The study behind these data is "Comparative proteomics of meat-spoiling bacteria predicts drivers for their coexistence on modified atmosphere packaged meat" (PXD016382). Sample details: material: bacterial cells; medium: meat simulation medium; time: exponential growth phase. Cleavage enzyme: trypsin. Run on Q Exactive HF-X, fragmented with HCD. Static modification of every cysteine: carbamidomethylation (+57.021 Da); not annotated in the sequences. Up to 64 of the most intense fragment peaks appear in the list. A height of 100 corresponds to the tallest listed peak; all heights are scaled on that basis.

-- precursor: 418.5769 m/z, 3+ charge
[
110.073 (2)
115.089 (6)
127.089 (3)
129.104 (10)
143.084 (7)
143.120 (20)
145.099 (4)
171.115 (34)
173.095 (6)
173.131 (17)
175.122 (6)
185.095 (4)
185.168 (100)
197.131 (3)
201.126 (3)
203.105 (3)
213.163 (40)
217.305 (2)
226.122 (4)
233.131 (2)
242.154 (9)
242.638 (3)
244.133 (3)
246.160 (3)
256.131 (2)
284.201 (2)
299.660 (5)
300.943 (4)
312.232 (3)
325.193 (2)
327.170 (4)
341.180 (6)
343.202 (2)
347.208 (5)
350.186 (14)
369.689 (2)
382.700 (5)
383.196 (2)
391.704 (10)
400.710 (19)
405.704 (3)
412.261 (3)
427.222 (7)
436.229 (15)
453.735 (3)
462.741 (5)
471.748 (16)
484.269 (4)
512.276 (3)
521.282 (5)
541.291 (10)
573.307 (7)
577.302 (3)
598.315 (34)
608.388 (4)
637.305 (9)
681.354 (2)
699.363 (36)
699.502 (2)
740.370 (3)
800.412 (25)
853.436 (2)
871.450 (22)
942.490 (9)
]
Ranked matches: {"VIVAATTGGHTAR": 0.99}
Modified residues: none | Formula: C53H92N18O17 | Explained intensity: 84% | Bonds covered: 11 of 12 | Protein: Pyruvate kinase (pyk, A0A1D2LXA8) | Location: 375-387 | Observed mass: 1252.709 Da | Order not fixed by the main ion series: V1-I2
Peak labels:
185.168: a2
213.163: b2
699.363: y7
171.115: int VA
598.315: y6
800.412: y8
871.450: y9
143.120: int VA-CO
400.710: y8^2
471.748: y10^2
436.229: y9^2
350.186: y7^2
541.291: y5
391.704: y8-H2O^2
942.490: y10
242.154: int VAA
427.222: y9-H2O^2
143.084: int AA
175.122: y1
341.180: y7-H2O^2
173.095: int AT
115.089: int AA-CO
347.208: y3
521.282: y11^2
462.741: y10-H2O^2
299.660: y6^2
484.269: y4
145.099: int AT-CO
185.095: int TT-H2O
226.122: int AAT-H2O
312.232: b3
242.638: y4^2
203.105: int TT
244.133: int AAT
246.160: y2
512.276: y11-H2O^2
284.201: int IVA
853.436: y9-H2O
343.202: int VAAT
681.354: y7-H2O
110.073: Imm-H